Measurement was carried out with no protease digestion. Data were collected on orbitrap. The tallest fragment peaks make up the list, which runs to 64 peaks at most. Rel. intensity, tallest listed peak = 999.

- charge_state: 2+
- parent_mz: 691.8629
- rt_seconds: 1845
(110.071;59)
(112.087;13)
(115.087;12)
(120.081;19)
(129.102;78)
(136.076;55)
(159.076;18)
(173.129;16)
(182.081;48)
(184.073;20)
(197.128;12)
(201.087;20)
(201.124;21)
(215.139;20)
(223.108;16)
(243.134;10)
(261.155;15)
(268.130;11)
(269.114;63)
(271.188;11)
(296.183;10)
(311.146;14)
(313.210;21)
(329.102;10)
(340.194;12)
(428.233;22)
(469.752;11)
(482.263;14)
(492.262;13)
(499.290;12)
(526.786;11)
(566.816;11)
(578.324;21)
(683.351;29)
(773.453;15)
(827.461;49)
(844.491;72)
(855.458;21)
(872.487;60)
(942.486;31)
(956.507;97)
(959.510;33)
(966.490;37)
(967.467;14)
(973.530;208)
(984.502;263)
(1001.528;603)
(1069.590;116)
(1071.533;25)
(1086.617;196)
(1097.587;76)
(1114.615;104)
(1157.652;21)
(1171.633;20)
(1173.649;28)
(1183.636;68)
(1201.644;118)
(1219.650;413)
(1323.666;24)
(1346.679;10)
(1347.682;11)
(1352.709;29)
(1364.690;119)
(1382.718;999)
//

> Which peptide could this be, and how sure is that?
RRWKSSAEISY
Probability: 0.99

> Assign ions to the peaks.
182.081 [y1], 269.114 [y2], 313.210 [b2], 499.290 [b3], 872.487 [b7], 1001.528 [b8], 1114.615 [b9], 1201.644 [b10], 296.183 [b2-NH3], 482.263 [b3-NH3], 855.458 [b7-NH3], 428.233 [b7-NH3(2+)], 984.502 [b8-NH3], 492.262 [b8-H2O(2+)], 1097.587 [b9-NH3], 1183.636 [b10-H2O], 844.491 [a7], 973.530 [a8], 1086.617 [a9], 1173.649 [a10], 683.351 [parent-NH3(2+)], 1382.718 [parent], 112.087 [imm. R-NH3], 136.076 [imm. Y]

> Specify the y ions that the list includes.
y1 and y2.

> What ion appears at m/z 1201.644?
m/z 1201.644 = b10; the first 10 residues (RRWKSSAEIS), charge 1+.

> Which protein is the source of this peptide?
Dapper homolog 1 (DACT1, Q9NYF0), residues 677 to 687.